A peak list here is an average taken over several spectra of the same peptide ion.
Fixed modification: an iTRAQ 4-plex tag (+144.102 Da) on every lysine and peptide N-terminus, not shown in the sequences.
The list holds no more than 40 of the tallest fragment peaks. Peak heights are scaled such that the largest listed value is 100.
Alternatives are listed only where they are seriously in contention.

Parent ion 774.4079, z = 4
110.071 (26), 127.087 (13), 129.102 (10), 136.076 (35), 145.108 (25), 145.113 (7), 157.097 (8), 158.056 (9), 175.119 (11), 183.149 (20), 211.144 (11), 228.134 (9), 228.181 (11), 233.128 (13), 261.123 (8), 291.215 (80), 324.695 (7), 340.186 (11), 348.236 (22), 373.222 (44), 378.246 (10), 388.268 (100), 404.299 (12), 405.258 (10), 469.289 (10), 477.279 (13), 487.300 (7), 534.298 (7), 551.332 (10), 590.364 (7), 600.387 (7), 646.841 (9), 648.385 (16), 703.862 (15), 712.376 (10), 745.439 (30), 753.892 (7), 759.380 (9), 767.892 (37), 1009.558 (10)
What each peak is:
136.076 → immonium Y
145.108 → intact tag
183.149 → int. PI-28
211.144 → int. PI
233.128 → int. PY-28
261.123 → int. PY
291.215 → y1
324.695 → y4^2
340.186 → int. PIE
373.222 → y5^2
388.268 → y2
551.332 → y3
646.841 → b9^2
648.385 → y4
703.862 → b10^2
745.439 → y5
759.380 → b11-17^2
767.892 → b11^2
1009.558 → b6
Match: ISYNKDGPENQPIEIDFTPPYPK
Probability correct: 90%
Other candidates: nothing close
Modified residues: only the fixed ones
Theoretical neutral mass: 3093.6024 Da
Intensity explained: 68%
Bond coverage: 9 of 22

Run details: The sample was prepared from Plasmodium falciparum. Fragmentation = HCD.